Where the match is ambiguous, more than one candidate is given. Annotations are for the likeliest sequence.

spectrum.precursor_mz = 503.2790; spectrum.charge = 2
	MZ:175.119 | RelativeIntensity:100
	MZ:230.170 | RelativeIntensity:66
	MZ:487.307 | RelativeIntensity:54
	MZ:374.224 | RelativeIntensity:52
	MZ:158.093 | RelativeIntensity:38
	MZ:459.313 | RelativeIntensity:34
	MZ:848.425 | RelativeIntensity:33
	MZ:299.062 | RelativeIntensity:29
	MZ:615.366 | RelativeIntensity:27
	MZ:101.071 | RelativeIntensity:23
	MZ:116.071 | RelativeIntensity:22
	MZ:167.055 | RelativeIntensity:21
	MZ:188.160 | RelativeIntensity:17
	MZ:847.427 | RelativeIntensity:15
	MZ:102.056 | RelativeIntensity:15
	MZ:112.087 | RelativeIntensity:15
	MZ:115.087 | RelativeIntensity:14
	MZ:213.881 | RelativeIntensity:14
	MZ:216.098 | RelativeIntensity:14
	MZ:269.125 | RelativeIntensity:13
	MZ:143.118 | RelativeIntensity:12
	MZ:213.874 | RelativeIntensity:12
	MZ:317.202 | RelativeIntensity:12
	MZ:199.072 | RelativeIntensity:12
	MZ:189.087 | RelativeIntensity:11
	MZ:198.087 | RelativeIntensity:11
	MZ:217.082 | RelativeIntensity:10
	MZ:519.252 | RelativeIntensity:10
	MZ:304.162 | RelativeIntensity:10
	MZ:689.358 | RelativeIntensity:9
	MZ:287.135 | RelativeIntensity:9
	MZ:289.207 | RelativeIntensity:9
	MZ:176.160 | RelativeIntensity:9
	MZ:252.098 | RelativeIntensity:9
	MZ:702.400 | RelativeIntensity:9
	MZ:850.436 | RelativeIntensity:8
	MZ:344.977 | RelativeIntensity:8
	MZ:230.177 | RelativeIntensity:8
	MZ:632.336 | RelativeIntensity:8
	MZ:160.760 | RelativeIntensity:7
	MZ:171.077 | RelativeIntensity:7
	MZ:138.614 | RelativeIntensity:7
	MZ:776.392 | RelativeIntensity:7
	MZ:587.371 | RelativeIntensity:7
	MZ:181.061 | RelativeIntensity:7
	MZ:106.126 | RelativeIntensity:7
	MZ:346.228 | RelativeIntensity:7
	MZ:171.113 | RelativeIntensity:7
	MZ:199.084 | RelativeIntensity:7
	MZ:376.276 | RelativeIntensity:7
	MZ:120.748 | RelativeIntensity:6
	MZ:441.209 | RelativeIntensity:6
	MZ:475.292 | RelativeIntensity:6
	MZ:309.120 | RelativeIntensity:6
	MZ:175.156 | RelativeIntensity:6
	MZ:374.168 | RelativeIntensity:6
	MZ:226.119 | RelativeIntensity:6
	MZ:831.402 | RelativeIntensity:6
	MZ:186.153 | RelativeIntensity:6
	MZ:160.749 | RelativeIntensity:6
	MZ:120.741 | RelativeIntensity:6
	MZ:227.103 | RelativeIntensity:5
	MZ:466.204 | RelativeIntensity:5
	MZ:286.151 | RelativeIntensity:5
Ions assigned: 175.12 = y1, 304.16 = y2, 519.25 = y4, 632.34 = y5, 689.36 = y6, 317.20 = b1, 374.22 = b2, 487.31 = b3, 615.37 = b4, 702.40 = b5, 158.09 = y1-NH3, 286.15 = y2-H2O, 287.14 = y2-NH3, 374.17 = y3-NH3, 289.21 = a1, 346.23 = a2, 459.31 = a3, 587.37 = a4, 143.12 = GI-CO internal, 171.11 = GI internal, 189.09 = SE-CO internal, 198.09 = QS-H2O internal, 199.07 = SE-H2O internal, 216.10 = QS internal, 217.08 = SE internal, 101.07 = immonium Q, 102.06 = immonium E, 112.09 = immonium R-NH3, 230.17 = whole tag
Candidates, best first:
1. [+229.1629]-SGIQSER (99%)
Formula: C38[13C]4H73N12[15N]O15 | Intensity explained: 63% | Bond coverage: 6 of 6 | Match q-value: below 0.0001 | Measured neutral mass: 1004.543 Da | Order taken from the database: none

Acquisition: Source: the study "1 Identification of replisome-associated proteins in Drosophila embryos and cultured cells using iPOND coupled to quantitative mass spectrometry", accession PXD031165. Source organism: Drosophila melanogaster. The sample: material: whole embryos; time: 3-5 h after egg laying (post-MZT); extract: iPOND streptavidin pull-down of EdU-labelled nascent chromatin; multiplexed conditions: EdU pulse and thymidine chase replicates. Cleaved with trypsin. The fragments were produced by HCD.